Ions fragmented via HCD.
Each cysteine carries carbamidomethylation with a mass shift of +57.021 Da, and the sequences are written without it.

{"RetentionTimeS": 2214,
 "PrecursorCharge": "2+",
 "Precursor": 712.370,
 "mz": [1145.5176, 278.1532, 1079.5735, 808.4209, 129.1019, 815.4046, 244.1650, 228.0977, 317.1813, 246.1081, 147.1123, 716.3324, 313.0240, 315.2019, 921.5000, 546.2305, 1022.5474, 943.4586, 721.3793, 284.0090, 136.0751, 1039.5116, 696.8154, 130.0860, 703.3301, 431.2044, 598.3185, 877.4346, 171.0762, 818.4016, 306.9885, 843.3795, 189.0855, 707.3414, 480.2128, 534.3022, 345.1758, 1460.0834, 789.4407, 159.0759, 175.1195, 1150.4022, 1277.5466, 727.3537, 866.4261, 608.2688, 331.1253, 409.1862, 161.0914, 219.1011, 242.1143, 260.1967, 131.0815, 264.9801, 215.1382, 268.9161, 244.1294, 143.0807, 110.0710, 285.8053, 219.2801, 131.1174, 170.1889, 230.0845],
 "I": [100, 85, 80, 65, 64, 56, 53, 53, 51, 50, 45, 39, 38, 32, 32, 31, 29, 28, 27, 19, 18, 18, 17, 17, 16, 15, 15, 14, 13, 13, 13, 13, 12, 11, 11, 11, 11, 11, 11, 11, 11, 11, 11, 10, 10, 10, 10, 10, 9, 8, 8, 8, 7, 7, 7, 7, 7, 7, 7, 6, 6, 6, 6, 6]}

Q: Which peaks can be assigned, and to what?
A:
147.1123	y1
244.1650	y2
315.2019	y3
721.3793	y7
808.4209	y8
921.5000	y9
1022.5474	y10
1079.5735	y11
189.0855	b2
246.1081	b3
345.1758	b4
129.1019	y1-H2O
130.0860	y1-NH3
171.0762	b2-H2O
228.0977	b3-H2O
598.3185	b7-H2O
161.0914	a2
317.1813	a4
244.1294	internal SGV
136.0751	imm. Y

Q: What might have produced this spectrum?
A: TSGVGTLSGSYVAPK
Confidence: confident, 99%

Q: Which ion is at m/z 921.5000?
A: The signal at m/z 921.5000 is annotated y9: the last 9 residues (LSGSYVAPK), charge 1+.

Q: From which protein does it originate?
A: AP-1 complex subunit beta-1 (AP1B1, Q10567), residues 706 to 720.